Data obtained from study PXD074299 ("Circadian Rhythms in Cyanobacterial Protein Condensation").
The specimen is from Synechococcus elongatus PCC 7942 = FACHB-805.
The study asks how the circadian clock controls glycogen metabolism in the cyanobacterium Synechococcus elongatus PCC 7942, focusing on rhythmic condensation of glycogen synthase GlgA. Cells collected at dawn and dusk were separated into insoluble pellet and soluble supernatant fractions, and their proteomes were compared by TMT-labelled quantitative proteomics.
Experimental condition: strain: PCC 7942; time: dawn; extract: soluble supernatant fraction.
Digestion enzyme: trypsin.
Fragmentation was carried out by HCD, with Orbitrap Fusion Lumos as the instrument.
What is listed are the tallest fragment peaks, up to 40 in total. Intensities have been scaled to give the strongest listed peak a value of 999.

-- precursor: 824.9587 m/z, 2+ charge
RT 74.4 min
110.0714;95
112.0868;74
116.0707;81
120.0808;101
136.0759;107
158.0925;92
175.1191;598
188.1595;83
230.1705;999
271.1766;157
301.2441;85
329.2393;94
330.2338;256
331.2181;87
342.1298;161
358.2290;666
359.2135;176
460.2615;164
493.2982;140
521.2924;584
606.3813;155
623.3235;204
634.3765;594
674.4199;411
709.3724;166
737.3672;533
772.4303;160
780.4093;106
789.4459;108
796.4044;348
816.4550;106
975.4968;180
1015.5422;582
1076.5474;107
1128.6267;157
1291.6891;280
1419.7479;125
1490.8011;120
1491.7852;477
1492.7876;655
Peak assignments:
y1+ +R 175.1191
y6+ 674.4199
y7+ +D 789.4459
y9+ +PE 1015.5422
y10+ +L 1128.6267
y11+ +Y 1291.6891
b1+ +[+229.1629]-Q 358.2290
b2+ +Y 521.2924
b3+ +L 634.3765
b6+ +PED 975.4968
b7+ +T 1076.5474
y1-NH3+ 158.0925
y2-NH3+ 271.1766
a1+ 330.2338
a2+ 493.2982
a3+ 606.3813
internal-PED 342.1298
immonium R-NH3 112.0868
immonium Y 136.0759
tag ion 230.1705
Best candidate: [+229.1629]-QYLPEDTLTAIR
Chance of being right: 99%
Precursor mass error: -0.4 ppm | Bond coverage: 7 of 11 | Observed mass: 1647.903 Da | Termini: one end was not made by the enzyme | Order not fixed by the main ion series: P4-E5, L8-I11